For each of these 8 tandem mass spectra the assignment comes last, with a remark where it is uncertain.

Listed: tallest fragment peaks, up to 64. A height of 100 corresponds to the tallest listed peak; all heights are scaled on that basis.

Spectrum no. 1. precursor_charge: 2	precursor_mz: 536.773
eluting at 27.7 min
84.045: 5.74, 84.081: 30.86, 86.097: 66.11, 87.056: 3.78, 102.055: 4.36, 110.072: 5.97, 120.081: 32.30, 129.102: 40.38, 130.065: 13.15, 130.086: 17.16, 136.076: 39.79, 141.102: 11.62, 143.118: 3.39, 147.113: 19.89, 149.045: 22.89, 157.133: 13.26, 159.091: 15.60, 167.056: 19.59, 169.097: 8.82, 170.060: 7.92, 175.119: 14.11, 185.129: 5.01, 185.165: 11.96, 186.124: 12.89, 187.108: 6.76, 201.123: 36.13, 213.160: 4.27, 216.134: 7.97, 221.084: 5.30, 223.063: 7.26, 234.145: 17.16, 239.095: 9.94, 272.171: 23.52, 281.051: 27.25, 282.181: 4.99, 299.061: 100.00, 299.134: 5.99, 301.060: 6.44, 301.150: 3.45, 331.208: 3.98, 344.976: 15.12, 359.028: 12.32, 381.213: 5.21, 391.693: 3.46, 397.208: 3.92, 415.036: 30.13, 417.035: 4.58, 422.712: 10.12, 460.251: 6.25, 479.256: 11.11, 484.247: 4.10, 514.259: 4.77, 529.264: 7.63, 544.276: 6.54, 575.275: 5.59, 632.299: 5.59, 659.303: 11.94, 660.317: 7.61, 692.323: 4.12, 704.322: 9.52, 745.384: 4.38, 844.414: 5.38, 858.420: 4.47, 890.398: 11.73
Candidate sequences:
* DLK[+57.0215]DYFSK | likely
Explained peaks:
84.045: 5.74 = ?, 84.081: 30.86 = immonium K-NH3, 86.097: 66.11 = immonium L/I, 87.056: 3.78 = ?, 102.055: 4.36 = ?, 110.072: 5.97 = ?, 120.081: 32.30 = immonium F, 129.102: 40.38 = y1-H2O, 130.065: 13.15 = ?, 130.086: 17.16 = y1-NH3, 136.076: 39.79 = immonium Y, 141.102: 11.62 = ?, 143.118: 3.39 = ?, 147.113: 19.89 = y1, 149.045: 22.89 = ?, 157.133: 13.26 = ?, 159.091: 15.60 = ?, 167.056: 19.59 = ?, 169.097: 8.82 = ?, 170.060: 7.92 = ?, 175.119: 14.11 = ?, 185.129: 5.01 = ?, 185.165: 11.96 = ?, 186.124: 12.89 = ?, 187.108: 6.76 = ?, 201.123: 36.13 = a2, 213.160: 4.27 = ?, 216.134: 7.97 = y2-H2O, 221.084: 5.30 = ?, 223.063: 7.26 = ?, 234.145: 17.16 = y2, 239.095: 9.94 = ?, 272.171: 23.52 = ?, 281.051: 27.25 = ?, 282.181: 4.99 = ?, 299.061: 100.00 = ?, 299.134: 5.99 = ?, 301.060: 6.44 = ?, 301.150: 3.45 = ?, 331.208: 3.98 = ?, 344.976: 15.12 = ?, 359.028: 12.32 = ?, 381.213: 5.21 = y3, 391.693: 3.46 = ?, 397.208: 3.92 = b3-NH3, 415.036: 30.13 = ?, 417.035: 4.58 = ?, 422.712: 10.12 = y6++, 460.251: 6.25 = ?, 479.256: 11.11 = y7++, 484.247: 4.10 = ?, 514.259: 4.77 = ?, 529.264: 7.63 = b4, 544.276: 6.54 = y4, 575.275: 5.59 = ?, 632.299: 5.59 = ?, 659.303: 11.94 = y5, 660.317: 7.61 = ?, 692.323: 4.12 = b5, 704.322: 9.52 = ?, 745.384: 4.38 = ?, 844.414: 5.38 = y6, 858.420: 4.47 = ?, 890.398: 11.73 = ?

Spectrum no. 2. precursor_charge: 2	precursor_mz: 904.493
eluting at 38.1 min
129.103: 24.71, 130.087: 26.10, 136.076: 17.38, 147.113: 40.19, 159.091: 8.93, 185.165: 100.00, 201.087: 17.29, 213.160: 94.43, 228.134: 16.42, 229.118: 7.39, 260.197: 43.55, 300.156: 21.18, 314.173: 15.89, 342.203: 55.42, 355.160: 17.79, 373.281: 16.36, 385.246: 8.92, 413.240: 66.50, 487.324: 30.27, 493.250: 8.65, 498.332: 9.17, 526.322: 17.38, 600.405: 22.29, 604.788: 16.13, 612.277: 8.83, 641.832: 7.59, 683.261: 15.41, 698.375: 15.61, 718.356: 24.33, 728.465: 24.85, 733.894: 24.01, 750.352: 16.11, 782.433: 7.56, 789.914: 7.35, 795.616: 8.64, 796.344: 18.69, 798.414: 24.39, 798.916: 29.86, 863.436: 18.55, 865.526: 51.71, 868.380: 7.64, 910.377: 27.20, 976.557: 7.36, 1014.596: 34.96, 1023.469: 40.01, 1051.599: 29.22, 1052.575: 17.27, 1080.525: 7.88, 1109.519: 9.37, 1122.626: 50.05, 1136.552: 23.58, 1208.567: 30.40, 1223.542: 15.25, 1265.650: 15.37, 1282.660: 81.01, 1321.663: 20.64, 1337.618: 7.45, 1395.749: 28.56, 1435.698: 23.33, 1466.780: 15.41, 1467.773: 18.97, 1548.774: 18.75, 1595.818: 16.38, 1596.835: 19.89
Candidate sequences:
* LVEALC[+57.0215]AE[+57.0215]HQINLIK | probable
Explained peaks:
129.103: 24.71 = y1-H2O, 130.087: 26.10 = y1-NH3, 136.076: 17.38 = ?, 147.113: 40.19 = y1, 159.091: 8.93 = ?, 185.165: 100.00 = a2, 201.087: 17.29 = internal EA, 213.160: 94.43 = b2, 228.134: 16.42 = internal IN, 229.118: 7.39 = internal VE, 260.197: 43.55 = y2, 300.156: 21.18 = internal VEA, 314.173: 15.89 = internal EAL, 342.203: 55.42 = b3, 355.160: 17.79 = ?, 373.281: 16.36 = y3, 385.246: 8.92 = a4, 413.240: 66.50 = b4, 487.324: 30.27 = y4, 493.250: 8.65 = internal HQIN, 498.332: 9.17 = a5, 526.322: 17.38 = b5, 600.405: 22.29 = y5, 604.788: 16.13 = b10++, 612.277: 8.83 = ?, 641.832: 7.59 = y10++, 683.261: 15.41 = ?, 698.375: 15.61 = y11++, 718.356: 24.33 = b12++, 728.465: 24.85 = y6, 733.894: 24.01 = y12++, 750.352: 16.11 = ?, 782.433: 7.56 = ?, 789.914: 7.35 = ?, 795.616: 8.64 = ?, 796.344: 18.69 = ?, 798.414: 24.39 = y13++, 798.916: 29.86 = y13++ M+1, 863.436: 18.55 = ?, 865.526: 51.71 = y7, 868.380: 7.64 = ?, 910.377: 27.20 = ?, 976.557: 7.36 = ?, 1014.596: 34.96 = ?, 1023.469: 40.01 = ?, 1051.599: 29.22 = y8, 1052.575: 17.27 = ?, 1080.525: 7.88 = b9, 1109.519: 9.37 = ?, 1122.626: 50.05 = y9, 1136.552: 23.58 = ?, 1208.567: 30.40 = b10, 1223.542: 15.25 = ?, 1265.650: 15.37 = ?, 1282.660: 81.01 = y10, 1321.663: 20.64 = b11, 1337.618: 7.45 = ?, 1395.749: 28.56 = y11, 1435.698: 23.33 = b12, 1466.780: 15.41 = y12, 1467.773: 18.97 = y12 M+1, 1548.774: 18.75 = b13, 1595.818: 16.38 = y13, 1596.835: 19.89 = ?

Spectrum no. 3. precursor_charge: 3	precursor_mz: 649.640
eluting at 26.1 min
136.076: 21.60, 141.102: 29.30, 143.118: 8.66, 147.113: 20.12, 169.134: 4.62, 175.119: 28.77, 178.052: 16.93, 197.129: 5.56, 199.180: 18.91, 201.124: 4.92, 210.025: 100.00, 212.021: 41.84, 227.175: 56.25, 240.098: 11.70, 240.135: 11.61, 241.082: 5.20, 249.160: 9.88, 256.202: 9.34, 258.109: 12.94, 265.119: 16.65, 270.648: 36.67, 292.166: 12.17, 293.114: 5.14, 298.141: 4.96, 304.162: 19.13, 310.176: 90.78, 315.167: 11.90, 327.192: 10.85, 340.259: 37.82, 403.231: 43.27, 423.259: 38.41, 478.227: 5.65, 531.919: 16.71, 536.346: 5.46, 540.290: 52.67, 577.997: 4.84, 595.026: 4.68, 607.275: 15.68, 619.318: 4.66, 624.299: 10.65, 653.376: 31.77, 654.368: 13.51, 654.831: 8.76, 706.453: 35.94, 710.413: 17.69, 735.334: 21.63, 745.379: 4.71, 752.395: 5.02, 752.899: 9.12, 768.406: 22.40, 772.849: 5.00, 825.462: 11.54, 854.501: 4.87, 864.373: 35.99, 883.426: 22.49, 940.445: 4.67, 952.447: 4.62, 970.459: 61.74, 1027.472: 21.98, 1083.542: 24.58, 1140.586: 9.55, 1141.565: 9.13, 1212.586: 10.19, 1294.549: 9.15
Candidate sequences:
* [+57.0215]-KEYEQELSDDLHVER | possible
* K[+57.0215]EYEQELSDDLHVER | unlikely
Same sequence; the site is what is uncertain.
Explained peaks (first sequence):
136.076: 21.60 = immonium Y, 141.102: 29.30 = ?, 143.118: 8.66 = ?, 147.113: 20.12 = ?, 169.134: 4.62 = ?, 175.119: 28.77 = y1, 178.052: 16.93 = ?, 197.129: 5.56 = ?, 199.180: 18.91 = ?, 201.124: 4.92 = ?, 210.025: 100.00 = ?, 212.021: 41.84 = ?, 227.175: 56.25 = ?, 240.098: 11.70 = ?, 240.135: 11.61 = ?, 241.082: 5.20 = ?, 249.160: 9.88 = ?, 256.202: 9.34 = ?, 258.109: 12.94 = ?, 265.119: 16.65 = ?, 270.648: 36.67 = y4++, 292.166: 12.17 = ?, 293.114: 5.14 = ?, 298.141: 4.96 = b2-NH3, 304.162: 19.13 = y2, 310.176: 90.78 = ?, 315.167: 11.90 = b2, 327.192: 10.85 = y5++, 340.259: 37.82 = ?, 403.231: 43.27 = y3, 423.259: 38.41 = ?, 478.227: 5.65 = b3, 531.919: 16.71 = ?, 536.346: 5.46 = ?, 540.290: 52.67 = y4, 577.997: 4.84 = ?, 595.026: 4.68 = ?, 607.275: 15.68 = b4, 619.318: 4.66 = ?, 624.299: 10.65 = ?, 653.376: 31.77 = y5, 654.368: 13.51 = ?, 654.831: 8.76 = ?, 706.453: 35.94 = ?, 710.413: 17.69 = ?, 735.334: 21.63 = b5, 745.379: 4.71 = ?, 752.395: 5.02 = ?, 752.899: 9.12 = ?, 768.406: 22.40 = y6, 772.849: 5.00 = b12++, 825.462: 11.54 = ?, 854.501: 4.87 = ?, 864.373: 35.99 = b6, 883.426: 22.49 = y7, 940.445: 4.67 = ?, 952.447: 4.62 = y8-H2O, 970.459: 61.74 = y8, 1027.472: 21.98 = ?, 1083.542: 24.58 = y9, 1140.586: 9.55 = ?, 1141.565: 9.13 = ?, 1212.586: 10.19 = y10, 1294.549: 9.15 = b10

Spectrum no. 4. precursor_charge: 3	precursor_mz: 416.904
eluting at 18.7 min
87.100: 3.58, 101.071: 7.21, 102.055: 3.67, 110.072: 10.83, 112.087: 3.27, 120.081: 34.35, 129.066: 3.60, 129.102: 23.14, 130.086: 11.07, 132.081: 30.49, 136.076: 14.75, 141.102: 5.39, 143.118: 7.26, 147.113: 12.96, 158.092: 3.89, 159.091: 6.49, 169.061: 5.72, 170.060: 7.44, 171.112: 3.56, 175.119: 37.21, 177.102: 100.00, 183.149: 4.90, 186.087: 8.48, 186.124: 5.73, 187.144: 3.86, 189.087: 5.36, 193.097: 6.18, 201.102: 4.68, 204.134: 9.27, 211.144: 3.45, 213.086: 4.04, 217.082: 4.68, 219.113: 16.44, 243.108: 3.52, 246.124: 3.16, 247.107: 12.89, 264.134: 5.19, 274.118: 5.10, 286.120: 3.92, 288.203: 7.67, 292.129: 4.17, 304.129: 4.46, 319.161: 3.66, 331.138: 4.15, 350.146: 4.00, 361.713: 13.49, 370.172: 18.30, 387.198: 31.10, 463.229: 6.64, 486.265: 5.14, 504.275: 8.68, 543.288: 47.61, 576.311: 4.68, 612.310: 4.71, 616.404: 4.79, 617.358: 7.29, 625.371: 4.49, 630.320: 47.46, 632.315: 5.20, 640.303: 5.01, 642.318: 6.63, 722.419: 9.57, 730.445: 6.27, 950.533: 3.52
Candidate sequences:
* IGQGYLIK[+57.0215]DGK | likely
Explained peaks:
87.100: 3.58 = ?, 101.071: 7.21 = immonium Q, 102.055: 3.67 = ?, 110.072: 10.83 = ?, 112.087: 3.27 = ?, 120.081: 34.35 = ?, 129.066: 3.60 = ?, 129.102: 23.14 = y1-H2O, 130.086: 11.07 = y1-NH3, 132.081: 30.49 = ?, 136.076: 14.75 = immonium Y, 141.102: 5.39 = ?, 143.118: 7.26 = a2, 147.113: 12.96 = y1, 158.092: 3.89 = ?, 159.091: 6.49 = ?, 169.061: 5.72 = ?, 170.060: 7.44 = ?, 171.112: 3.56 = b2, 175.119: 37.21 = ?, 177.102: 100.00 = ?, 183.149: 4.90 = ?, 186.087: 8.48 = ?, 186.124: 5.73 = y2-H2O, 187.144: 3.86 = ?, 189.087: 5.36 = ?, 193.097: 6.18 = ?, 201.102: 4.68 = ?, 204.134: 9.27 = y2, 211.144: 3.45 = ?, 213.086: 4.04 = ?, 217.082: 4.68 = ?, 219.113: 16.44 = ?, 243.108: 3.52 = ?, 246.124: 3.16 = ?, 247.107: 12.89 = ?, 264.134: 5.19 = ?, 274.118: 5.10 = ?, 286.120: 3.92 = ?, 288.203: 7.67 = ?, 292.129: 4.17 = ?, 304.129: 4.46 = ?, 319.161: 3.66 = y3, 331.138: 4.15 = ?, 350.146: 4.00 = ?, 361.713: 13.49 = ?, 370.172: 18.30 = ?, 387.198: 31.10 = ?, 463.229: 6.64 = ?, 486.265: 5.14 = y4-H2O, 504.275: 8.68 = y4, 543.288: 47.61 = b10-NH3++, 576.311: 4.68 = ?, 612.310: 4.71 = ?, 616.404: 4.79 = ?, 617.358: 7.29 = y5, 625.371: 4.49 = ?, 630.320: 47.46 = ?, 632.315: 5.20 = ?, 640.303: 5.01 = ?, 642.318: 6.63 = ?, 722.419: 9.57 = ?, 730.445: 6.27 = y6, 950.533: 3.52 = y8

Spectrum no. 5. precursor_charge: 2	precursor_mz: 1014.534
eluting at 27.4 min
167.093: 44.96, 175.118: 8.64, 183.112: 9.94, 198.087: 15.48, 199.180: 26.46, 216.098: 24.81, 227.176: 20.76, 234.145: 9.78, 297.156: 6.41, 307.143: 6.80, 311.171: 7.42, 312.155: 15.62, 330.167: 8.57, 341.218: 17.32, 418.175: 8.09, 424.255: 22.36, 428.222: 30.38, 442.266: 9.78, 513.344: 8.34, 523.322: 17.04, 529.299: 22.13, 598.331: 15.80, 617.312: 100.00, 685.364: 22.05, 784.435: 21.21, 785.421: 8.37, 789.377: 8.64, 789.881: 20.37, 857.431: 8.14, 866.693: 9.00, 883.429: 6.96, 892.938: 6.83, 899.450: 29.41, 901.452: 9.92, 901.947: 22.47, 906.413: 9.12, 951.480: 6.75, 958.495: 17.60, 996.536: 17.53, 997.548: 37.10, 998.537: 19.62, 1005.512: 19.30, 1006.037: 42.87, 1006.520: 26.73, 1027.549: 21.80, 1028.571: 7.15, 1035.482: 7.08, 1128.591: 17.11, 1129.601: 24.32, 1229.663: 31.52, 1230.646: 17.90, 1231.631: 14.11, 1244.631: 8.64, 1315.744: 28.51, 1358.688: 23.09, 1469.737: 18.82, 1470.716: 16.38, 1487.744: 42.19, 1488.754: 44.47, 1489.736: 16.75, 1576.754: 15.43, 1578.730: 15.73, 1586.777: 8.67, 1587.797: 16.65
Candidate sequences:
* LLNTVEETTKDVSGLH[+57.0215]SK | probable
Explained peaks:
167.093: 44.96 = ?, 175.118: 8.64 = ?, 183.112: 9.94 = ?, 198.087: 15.48 = internal NT-H2O, 199.180: 26.46 = a2, 216.098: 24.81 = internal NT, 227.176: 20.76 = b2, 234.145: 9.78 = y2, 297.156: 6.41 = ?, 307.143: 6.80 = ?, 311.171: 7.42 = ?, 312.155: 15.62 = internal TVE-H2O, 330.167: 8.57 = internal TVE, 341.218: 17.32 = b3, 418.175: 8.09 = ?, 424.255: 22.36 = b4-H2O, 428.222: 30.38 = y3, 442.266: 9.78 = b4, 513.344: 8.34 = ?, 523.322: 17.04 = b5-H2O, 529.299: 22.13 = ?, 598.331: 15.80 = y5, 617.312: 100.00 = ?, 685.364: 22.05 = y6, 784.435: 21.21 = y7, 785.421: 8.37 = ?, 789.377: 8.64 = ?, 789.881: 20.37 = ?, 857.431: 8.14 = ?, 866.693: 9.00 = ?, 883.429: 6.96 = b8-NH3, 892.938: 6.83 = y16-NH3++, 899.450: 29.41 = y8, 901.452: 9.92 = y16++, 901.947: 22.47 = ?, 906.413: 9.12 = ?, 951.480: 6.75 = ?, 958.495: 17.60 = ?, 996.536: 17.53 = ?, 997.548: 37.10 = ?, 998.537: 19.62 = ?, 1005.512: 19.30 = parent-H2O++, 1006.037: 42.87 = parent-NH3++, 1006.520: 26.73 = ?, 1027.549: 21.80 = y9, 1028.571: 7.15 = ?, 1035.482: 7.08 = ?, 1128.591: 17.11 = y10, 1129.601: 24.32 = b10, 1229.663: 31.52 = y11, 1230.646: 17.90 = ?, 1231.631: 14.11 = ?, 1244.631: 8.64 = b11, 1315.744: 28.51 = ?, 1358.688: 23.09 = y12, 1469.737: 18.82 = b14-H2O, 1470.716: 16.38 = b14-NH3, 1487.744: 42.19 = b14, 1488.754: 44.47 = b14 M+1, 1489.736: 16.75 = ?, 1576.754: 15.43 = ?, 1578.730: 15.73 = ?, 1586.777: 8.67 = y14, 1587.797: 16.65 = ?

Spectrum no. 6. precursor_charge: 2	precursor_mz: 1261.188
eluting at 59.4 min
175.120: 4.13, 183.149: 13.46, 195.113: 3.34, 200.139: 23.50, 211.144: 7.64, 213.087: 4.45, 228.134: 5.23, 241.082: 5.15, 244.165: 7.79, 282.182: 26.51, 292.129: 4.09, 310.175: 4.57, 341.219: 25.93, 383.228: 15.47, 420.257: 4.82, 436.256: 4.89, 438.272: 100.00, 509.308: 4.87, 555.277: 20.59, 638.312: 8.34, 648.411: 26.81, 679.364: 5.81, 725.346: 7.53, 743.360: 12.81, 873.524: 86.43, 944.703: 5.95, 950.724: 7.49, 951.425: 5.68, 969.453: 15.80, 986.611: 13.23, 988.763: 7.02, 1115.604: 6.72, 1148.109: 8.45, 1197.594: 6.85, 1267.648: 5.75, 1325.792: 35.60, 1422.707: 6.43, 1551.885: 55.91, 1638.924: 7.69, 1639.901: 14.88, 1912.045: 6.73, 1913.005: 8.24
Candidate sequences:
* [+57.0215]-GIPLATGDTSPEPELLPGAPLPPPK | unlikely
Explained peaks:
175.120: 4.13 = ?, 183.149: 13.46 = internal IP-CO, 195.113: 3.34 = internal PP, 200.139: 23.50 = a2, 211.144: 7.64 = internal IP, 213.087: 4.45 = ?, 228.134: 5.23 = b2, 241.082: 5.15 = ?, 244.165: 7.79 = y2, 282.182: 26.51 = internal PLA, 292.129: 4.09 = ?, 310.175: 4.57 = ?, 341.219: 25.93 = y3, 383.228: 15.47 = internal PLAT, 420.257: 4.82 = b4-H2O, 436.256: 4.89 = internal PGAPL, 438.272: 100.00 = b4, 509.308: 4.87 = b5, 555.277: 20.59 = internal PLATGD, 638.312: 8.34 = ?, 648.411: 26.81 = y6, 679.364: 5.81 = ?, 725.346: 7.53 = ?, 743.360: 12.81 = ?, 873.524: 86.43 = y9, 944.703: 5.95 = ?, 950.724: 7.49 = ?, 951.425: 5.68 = ?, 969.453: 15.80 = ?, 986.611: 13.23 = y10, 988.763: 7.02 = ?, 1115.604: 6.72 = ?, 1148.109: 8.45 = ?, 1197.594: 6.85 = ?, 1267.648: 5.75 = ?, 1325.792: 35.60 = y13, 1422.707: 6.43 = ?, 1551.885: 55.91 = y15, 1638.924: 7.69 = y16, 1639.901: 14.88 = ?, 1912.045: 6.73 = ?, 1913.005: 8.24 = ?

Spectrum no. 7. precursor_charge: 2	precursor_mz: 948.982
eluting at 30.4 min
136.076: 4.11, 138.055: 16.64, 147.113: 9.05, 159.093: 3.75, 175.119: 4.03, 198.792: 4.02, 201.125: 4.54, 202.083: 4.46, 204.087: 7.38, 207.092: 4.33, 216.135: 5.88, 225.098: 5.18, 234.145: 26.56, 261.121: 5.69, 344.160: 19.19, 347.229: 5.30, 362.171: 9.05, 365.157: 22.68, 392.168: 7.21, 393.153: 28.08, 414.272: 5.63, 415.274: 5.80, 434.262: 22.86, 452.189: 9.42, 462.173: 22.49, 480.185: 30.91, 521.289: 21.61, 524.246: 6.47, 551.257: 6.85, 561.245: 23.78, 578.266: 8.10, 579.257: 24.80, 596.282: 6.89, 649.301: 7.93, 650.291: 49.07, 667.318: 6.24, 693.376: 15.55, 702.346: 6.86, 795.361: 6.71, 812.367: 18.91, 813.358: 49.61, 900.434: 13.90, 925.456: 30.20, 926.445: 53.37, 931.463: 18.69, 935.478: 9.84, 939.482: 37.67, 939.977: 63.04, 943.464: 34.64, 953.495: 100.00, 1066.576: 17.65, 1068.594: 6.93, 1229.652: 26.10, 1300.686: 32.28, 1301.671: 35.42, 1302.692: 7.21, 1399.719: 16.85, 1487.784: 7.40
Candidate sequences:
* QGSHSVAYLPYTASSLSK as its M+1 isotope | confident
Explained peaks:
136.076: 4.11 = immonium Y, 138.055: 16.64 = ?, 147.113: 9.05 = y1, 159.093: 3.75 = ?, 175.119: 4.03 = ?, 198.792: 4.02 = ?, 201.125: 4.54 = internal SL, 202.083: 4.46 = ?, 204.087: 7.38 = ?, 207.092: 4.33 = ?, 216.135: 5.88 = y2-H2O, 225.098: 5.18 = internal SH, 234.145: 26.56 = y2, 261.121: 5.69 = ?, 344.160: 19.19 = internal PYT-H2O, 347.229: 5.30 = y3, 362.171: 9.05 = internal PYT, 365.157: 22.68 = ?, 392.168: 7.21 = b4-H2O, 393.153: 28.08 = b4-NH3, 414.272: 5.63 = ?, 415.274: 5.80 = ?, 434.262: 22.86 = y4, 452.189: 9.42 = ?, 462.173: 22.49 = ?, 480.185: 30.91 = b5-NH3, 521.289: 21.61 = y5, 524.246: 6.47 = ?, 551.257: 6.85 = ?, 561.245: 23.78 = ?, 578.266: 8.10 = b6-H2O, 579.257: 24.80 = b6-NH3, 596.282: 6.89 = b6, 649.301: 7.93 = b7-H2O, 650.291: 49.07 = b7-NH3, 667.318: 6.24 = b7, 693.376: 15.55 = y7, 702.346: 6.86 = ?, 795.361: 6.71 = ?, 812.367: 18.91 = b8-H2O, 813.358: 49.61 = b8-NH3, 900.434: 13.90 = ?, 925.456: 30.20 = b9-H2O, 926.445: 53.37 = b9-NH3, 931.463: 18.69 = ?, 935.478: 9.84 = y9-H2O, 939.482: 37.67 = parent-H2O++, 939.977: 63.04 = parent-NH3++, 943.464: 34.64 = b9, 953.495: 100.00 = y9, 1066.576: 17.65 = y10, 1068.594: 6.93 = ?, 1229.652: 26.10 = y11, 1300.686: 32.28 = y12, 1301.671: 35.42 = ?, 1302.692: 7.21 = ?, 1399.719: 16.85 = ?, 1487.784: 7.40 = ?

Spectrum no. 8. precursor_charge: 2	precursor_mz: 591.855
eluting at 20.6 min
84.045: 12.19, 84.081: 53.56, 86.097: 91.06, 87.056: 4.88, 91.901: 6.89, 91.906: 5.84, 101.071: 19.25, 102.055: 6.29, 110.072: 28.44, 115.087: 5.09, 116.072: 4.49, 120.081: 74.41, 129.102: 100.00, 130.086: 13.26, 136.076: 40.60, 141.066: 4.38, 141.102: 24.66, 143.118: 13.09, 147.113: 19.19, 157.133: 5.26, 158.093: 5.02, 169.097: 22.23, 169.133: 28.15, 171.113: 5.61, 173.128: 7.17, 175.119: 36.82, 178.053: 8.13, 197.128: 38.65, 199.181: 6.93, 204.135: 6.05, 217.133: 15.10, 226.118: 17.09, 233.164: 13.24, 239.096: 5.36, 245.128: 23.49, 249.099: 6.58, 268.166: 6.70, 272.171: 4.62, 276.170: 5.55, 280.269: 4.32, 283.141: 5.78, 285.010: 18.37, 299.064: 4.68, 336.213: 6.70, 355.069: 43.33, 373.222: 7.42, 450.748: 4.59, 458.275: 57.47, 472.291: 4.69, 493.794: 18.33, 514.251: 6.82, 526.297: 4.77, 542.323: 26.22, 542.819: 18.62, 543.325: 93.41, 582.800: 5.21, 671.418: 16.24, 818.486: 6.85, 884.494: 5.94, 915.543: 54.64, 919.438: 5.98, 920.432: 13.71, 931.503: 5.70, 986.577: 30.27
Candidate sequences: unknown

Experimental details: The specimen is from Homo sapiens. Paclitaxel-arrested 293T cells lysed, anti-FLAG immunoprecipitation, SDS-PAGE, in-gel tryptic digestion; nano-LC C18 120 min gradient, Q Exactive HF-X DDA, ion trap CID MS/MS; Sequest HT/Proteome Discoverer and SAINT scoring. Conditions of this sample: strain: HEK293T; material: cells; treatment: paclitaxel (mitotic arrest); time: mitosis; medium: DMEM with 10% fetal bovine serum; extract: anti-FLAG immunoprecipitation, in-gel digest. Proteins were proteolysed with trypsin. Precursors were fragmented using HCD.